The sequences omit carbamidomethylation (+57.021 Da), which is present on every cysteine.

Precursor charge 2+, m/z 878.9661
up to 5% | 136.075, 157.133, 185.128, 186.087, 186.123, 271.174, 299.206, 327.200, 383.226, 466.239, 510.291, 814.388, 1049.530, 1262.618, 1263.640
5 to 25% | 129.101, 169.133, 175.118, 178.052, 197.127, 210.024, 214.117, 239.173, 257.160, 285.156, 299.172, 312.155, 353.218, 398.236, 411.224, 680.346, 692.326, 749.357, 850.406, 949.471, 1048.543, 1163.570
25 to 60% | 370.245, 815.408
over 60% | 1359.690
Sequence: LAGGVPVDVVTGPEAGYR [almost certain, 99%]
PTMs: none | Precursor error: +1.2 ppm | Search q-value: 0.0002 | Species: Frankia alni | Measured neutral mass: 1755.918 Da | Order not fixed by the main ion series: L1-A2, P13-E14, A15-Y17
Identified fragments: imm Y = 136.08; a2 = 157.13; internal-VP-CO = 169.13; y1 = 175.12; b2 = 185.13; internal-AGG = 186.09; internal-VP = 197.13; internal-GGV = 214.12; a4 = 271.17; internal-AGGV = 285.16; b4 = 299.17; internal-PVD = 312.16; internal-GVPV = 353.22; a5 = 370.25; b5 = 398.24; internal-VPVD = 411.22; y4 = 466.24; internal-PVDVV = 510.29; y13++ = 680.35; y6 = 692.33; y7 = 749.36; y8 = 850.41; y9 = 949.47; y10 = 1048.54; y11 = 1163.57; y12 = 1262.62; y13 = 1359.69

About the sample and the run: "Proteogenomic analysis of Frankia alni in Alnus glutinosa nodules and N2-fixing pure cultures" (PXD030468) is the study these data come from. Sample organism: Frankia alni. Recorded for this sample: strain: ACN14a. Cleavage enzyme: trypsin. Acquired on Q Exactive HF.